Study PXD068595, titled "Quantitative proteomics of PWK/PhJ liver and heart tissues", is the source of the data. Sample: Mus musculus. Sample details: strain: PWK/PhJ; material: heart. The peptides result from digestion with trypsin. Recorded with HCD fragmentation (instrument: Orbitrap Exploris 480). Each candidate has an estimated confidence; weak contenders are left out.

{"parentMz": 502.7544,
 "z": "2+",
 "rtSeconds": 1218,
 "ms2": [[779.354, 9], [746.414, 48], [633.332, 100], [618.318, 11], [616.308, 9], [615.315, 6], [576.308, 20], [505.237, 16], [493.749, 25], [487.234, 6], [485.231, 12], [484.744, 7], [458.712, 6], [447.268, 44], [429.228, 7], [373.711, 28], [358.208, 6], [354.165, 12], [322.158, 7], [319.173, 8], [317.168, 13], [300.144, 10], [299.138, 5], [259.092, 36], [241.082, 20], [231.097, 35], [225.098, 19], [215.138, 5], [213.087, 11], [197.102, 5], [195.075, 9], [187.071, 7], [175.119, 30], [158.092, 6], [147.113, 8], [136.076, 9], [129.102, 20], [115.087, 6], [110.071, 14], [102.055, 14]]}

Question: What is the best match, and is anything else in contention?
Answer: EELGEGSRK, 99%

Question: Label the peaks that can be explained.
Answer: 147.113 -> y_1, 447.268 -> y_4, 576.308 -> y_5, 633.332 -> y_6, 317.168 -> y_6++, 746.414 -> y_7, 373.711 -> y_7++, 259.092 -> b_2, 129.102 -> y_1-H2O, 615.315 -> y_6-H2O, 616.308 -> y_6-NH3, 429.228 -> y_8-H2O++, 241.082 -> b_2-H2O, 354.165 -> b_3-H2O, 102.055 -> a_1, 231.097 -> a_2, 493.749 -> prec-H2O++, 187.071 -> GE internal